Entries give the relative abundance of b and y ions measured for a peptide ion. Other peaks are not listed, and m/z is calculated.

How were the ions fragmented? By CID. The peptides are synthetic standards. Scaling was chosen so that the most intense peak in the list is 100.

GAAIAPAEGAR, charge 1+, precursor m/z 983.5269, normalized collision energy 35
[303.178,75] y3; [313.187,2] b4; [384.224,8] b5;
[432.220,10] y4; [481.277,5] b6; [503.257,5] y5;
[552.314,9] b7; [600.310,100] y6; [671.347,58] y7;
[681.357,21] b8; [738.378,11] b9; [784.431,35] y8;
[809.415,15] b10; [855.468,48] y9; [926.505,10] y10

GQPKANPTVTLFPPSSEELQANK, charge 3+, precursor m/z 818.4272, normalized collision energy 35
[332.193,3] y3; [347.188,1] b7^2; [397.711,2] b8^2;
[411.235,2] b4; [416.214,7] y7^2; [447.246,1] b9^2;
[460.251,4] y4; [482.272,2] b5; [497.769,10] b10^2;
[551.772,3] y10^2; [554.311,21] b11^2; [573.336,3] y5;
[596.315,6] b6; [600.299,74] y11^2; [627.846,88] b12^2;
[673.833,35] y12^2; [676.372,14] b13^2; [693.368,2] b7;
[702.378,3] y6; [724.898,3] b14^2; [730.375,4] y13^2;
[768.414,4] b15^2; [780.899,6] y14^2; [794.416,6] b8;
[831.421,3] y7; [876.452,4] b17^2; [880.957,2] y16^2;
[893.484,6] b9; [918.453,8] y8; [929.483,2] y17^2;
[940.973,6] b18^2; [994.532,3] b10; [997.515,11] b19^2;
[1005.485,21] y9; [1022.023,1] y19^2; [1061.544,16] b20^2;
[1086.071,1] y20^2; [1097.063,8] b21^2; [1102.537,14] y10;
[1107.616,14] b11; [1134.597,3] y21^2; [1154.084,5] b22^2;
[1198.626,1] y22^2; [1199.590,100] y11; [1254.684,37] b12;
[1346.659,20] y12

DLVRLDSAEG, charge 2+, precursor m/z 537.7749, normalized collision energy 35
[205.082,4] y2; [229.118,4] b2; [276.119,1] y3;
[328.187,3] b3; [363.151,4] y4; [435.738,5] b8^2;
[478.178,5] y5; [484.288,4] b4; [500.259,100] b9^2;
[591.262,2] y6; [597.372,5] b5; [712.399,13] b6;
[747.363,5] y7; [799.431,6] b7; [846.432,6] y8;
[870.468,25] b8

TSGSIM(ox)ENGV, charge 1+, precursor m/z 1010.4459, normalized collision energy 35
[418.193,3] y4; [565.229,96] y5; [593.260,14] b6;
[678.313,26] y6; [722.303,56] b7; [765.345,24] y7;
[822.366,100] y8; [836.345,93] b8; [893.367,50] b9;
[909.398,7] y9

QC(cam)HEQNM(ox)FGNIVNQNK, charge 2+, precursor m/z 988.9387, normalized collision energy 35
[503.257,65] y4; [602.326,41] y5; [715.410,24] y6;
[797.299,12] b6; [829.453,12] y7; [844.894,100] y14^2;
[886.474,41] y8; [915.886,35] b15^2; [924.909,65] y15^2;
[944.335,12] b7; [1033.542,29] y9; [1091.403,12] b8;
[1148.425,6] b9; [1180.578,18] y10; [1262.468,6] b10;
[1294.621,35] y11; [1375.552,18] b11; [1422.679,24] y12;
[1474.620,18] b12; [1551.722,18] y13